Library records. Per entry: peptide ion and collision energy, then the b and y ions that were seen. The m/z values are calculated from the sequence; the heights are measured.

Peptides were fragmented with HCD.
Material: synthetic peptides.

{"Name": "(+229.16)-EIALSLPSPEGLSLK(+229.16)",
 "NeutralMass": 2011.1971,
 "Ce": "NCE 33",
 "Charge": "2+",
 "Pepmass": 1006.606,
 "mzs": [359.213, 376.276, 472.297, 486.800, 489.360, 543.334, 576.392, 578.842, 635.384, 656.418, 689.476, 743.450, 746.497, 856.534, 875.540, 953.587, 972.593, 1040.619, 1059.625, 1156.677, 1266.714, 1269.762, 1323.736, 1356.794, 1436.820, 1469.878, 1523.852, 1540.915, 1653.999],
 "intensities": [27, 25, 28, 3, 10, 42, 20, 3, 2, 45, 3, 62, 16, 48, 2, 2, 30, 10, 7, 100, 2, 12, 1, 17, 2, 7, 1, 5, 2],
 "ion": ["b1", "y1", "b2", "y7^2+", "y2", "b3", "y3", "y9^2+", "y10^2+", "b4", "y4", "b5", "y5", "b6", "y6", "b7", "y7", "b8", "y8", "y9", "b10", "y10", "b11", "y11", "b12", "y12", "b13", "y13", "y14"]}

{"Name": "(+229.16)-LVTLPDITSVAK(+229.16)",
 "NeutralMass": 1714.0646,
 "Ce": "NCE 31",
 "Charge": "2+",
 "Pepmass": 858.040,
 "mzs": [343.254, 376.276, 442.323, 447.313, 543.370, 546.381, 633.413, 656.454, 734.461, 847.545, 868.534, 981.618, 1059.625, 1172.709, 1273.756, 1372.825],
 "intensities": [30, 15, 35, 15, 40, 5, 10, 70, 10, 25, 20, 5, 100, 15, 25, 15],
 "ion": ["b1", "y1", "b2", "y2", "b3", "y3", "y4", "b4", "y5", "y6", "b6", "b7", "y8", "y9", "y10", "y11"]}

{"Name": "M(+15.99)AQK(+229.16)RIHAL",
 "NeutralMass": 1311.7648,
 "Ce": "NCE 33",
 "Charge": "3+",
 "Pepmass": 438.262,
 "mzs": [132.102, 203.139, 219.080, 430.752, 483.824, 487.294, 547.853, 555.824, 583.372, 591.342],
 "intensities": [34, 36, 8, 24, 18, 36, 48, 100, 45, 26],
 "ion": ["y1", "y2", "b2", "b5^2+", "y6^2+", "b6^2+", "y7^2+", "b7^2+", "y8^2+", "b8^2+"]}

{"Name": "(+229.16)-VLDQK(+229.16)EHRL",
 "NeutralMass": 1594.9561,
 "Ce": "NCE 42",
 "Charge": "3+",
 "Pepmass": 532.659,
 "mzs": [132.102, 288.203, 329.239, 425.262, 442.323, 520.314, 521.837, 554.305, 557.350, 577.828, 586.358, 634.370, 654.887, 685.408, 1154.648],
 "intensities": [2, 12, 45, 67, 18, 52, 33, 7, 100, 21, 92, 23, 49, 6, 5],
 "ion": ["y1", "y2", "b1", "y3", "b2", "y6^2+", "b5^2+", "y4", "b3", "y7^2+", "b6^2+", "y8^2+", "b7^2+", "b4", "y7"]}

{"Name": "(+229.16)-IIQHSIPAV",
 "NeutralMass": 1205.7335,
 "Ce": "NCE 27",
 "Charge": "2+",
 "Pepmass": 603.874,
 "mzs": [189.123, 286.176, 343.254, 361.232, 399.260, 404.748, 456.338, 461.290, 509.816, 545.335, 584.397, 721.456, 808.488, 921.572],
 "intensities": [2, 100, 1, 6, 4, 32, 2, 21, 4, 10, 5, 4, 11, 38],
 "ion": ["y2", "y3", "b1", "b4^2+", "y4", "b5^2+", "b2", "b6^2+", "b7^2+", "b8^2+", "b3", "b4", "b5", "b6"]}

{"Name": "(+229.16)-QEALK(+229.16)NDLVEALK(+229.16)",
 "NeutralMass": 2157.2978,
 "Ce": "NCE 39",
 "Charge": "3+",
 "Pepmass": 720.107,
 "mzs": [358.229, 376.276, 487.271, 489.360, 514.829, 558.308, 560.397, 571.850, 629.364, 671.393, 685.906, 689.440, 735.440, 744.464, 788.508, 799.961, 835.480, 836.524, 892.022, 901.045, 901.592, 1016.619, 1130.662],
 "intensities": [18, 36, 15, 16, 10, 9, 21, 7, 100, 8, 23, 23, 16, 5, 11, 17, 10, 8, 4, 6, 18, 3, 3],
 "ion": ["b1", "y1", "b2", "y2", "b5^2+", "b3", "y3", "b6^2+", "b7^2+", "b4", "b8^2+", "y4", "b9^2+", "y9^2+", "y5", "b10^2+", "b11^2+", "y11^2+", "b12^2+", "y12^2+", "y6", "y7", "y8"]}

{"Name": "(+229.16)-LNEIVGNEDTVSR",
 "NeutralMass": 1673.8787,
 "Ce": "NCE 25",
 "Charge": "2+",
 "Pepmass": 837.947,
 "mzs": [175.119, 262.151, 343.254, 361.219, 457.297, 462.267, 577.294, 586.340, 699.424, 706.337, 798.492, 820.380, 855.514, 877.401, 969.557, 976.469, 1089.553, 1098.599, 1213.626, 1218.596, 1314.674, 1332.639, 1413.742, 1500.774],
 "intensities": [18, 6, 40, 4, 14, 100, 18, 41, 40, 3, 45, 7, 7, 37, 7, 31, 23, 14, 51, 8, 7, 31, 6, 8],
 "ion": ["y1", "y2", "b1", "y3", "b2", "y4", "y5", "b3", "b4", "y6", "b5", "y7", "b6", "y8", "b7", "y9", "y10", "b8", "b9", "y11", "b10", "y12", "b11", "b12"]}